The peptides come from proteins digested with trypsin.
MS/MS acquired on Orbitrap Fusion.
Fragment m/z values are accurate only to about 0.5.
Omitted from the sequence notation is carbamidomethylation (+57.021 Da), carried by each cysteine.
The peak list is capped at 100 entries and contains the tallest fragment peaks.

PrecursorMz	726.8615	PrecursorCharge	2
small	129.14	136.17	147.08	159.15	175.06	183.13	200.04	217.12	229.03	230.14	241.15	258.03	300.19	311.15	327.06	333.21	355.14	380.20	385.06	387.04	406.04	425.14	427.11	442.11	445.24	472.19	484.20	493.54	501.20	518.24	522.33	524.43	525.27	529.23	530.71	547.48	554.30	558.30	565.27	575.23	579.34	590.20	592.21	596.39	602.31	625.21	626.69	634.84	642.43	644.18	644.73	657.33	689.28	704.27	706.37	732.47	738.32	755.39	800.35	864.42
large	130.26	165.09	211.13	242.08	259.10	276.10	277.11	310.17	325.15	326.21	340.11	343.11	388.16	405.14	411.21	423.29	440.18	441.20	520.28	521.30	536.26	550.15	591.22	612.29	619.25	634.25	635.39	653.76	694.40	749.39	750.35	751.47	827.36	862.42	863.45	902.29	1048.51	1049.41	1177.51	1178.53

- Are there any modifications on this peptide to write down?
  No, nothing to report.

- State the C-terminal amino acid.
  It is lysine (K).

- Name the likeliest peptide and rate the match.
  1. FQEWLDNPIYK, 99%

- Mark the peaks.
  136.17 = immonium Y; 147.08 = y(1); 159.15 = immonium W; 258.03 = b(2)-H2O; 259.10 = b(2)-NH3; 276.10 = b(2); 310.17 = y(2); 387.04 = b(3)-H2O; 388.16 = b(3)-NH3; 405.14 = b(3); 423.29 = y(3); 520.28 = y(4); 521.30 = y(4) isotope; 591.22 = b(4); 634.25 = y(5); 704.27 = b(5); 749.39 = y(6); 750.35 = y(6) isotope; 862.42 = y(7); 863.45 = y(7) isotope; 1048.51 = y(8); 1177.51 = y(9)

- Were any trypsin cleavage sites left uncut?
  No.

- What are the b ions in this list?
  b2, b3, b4 and b5.

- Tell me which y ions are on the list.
  y1, y2, y3, y4, y5, y6, y7, y8 and y9.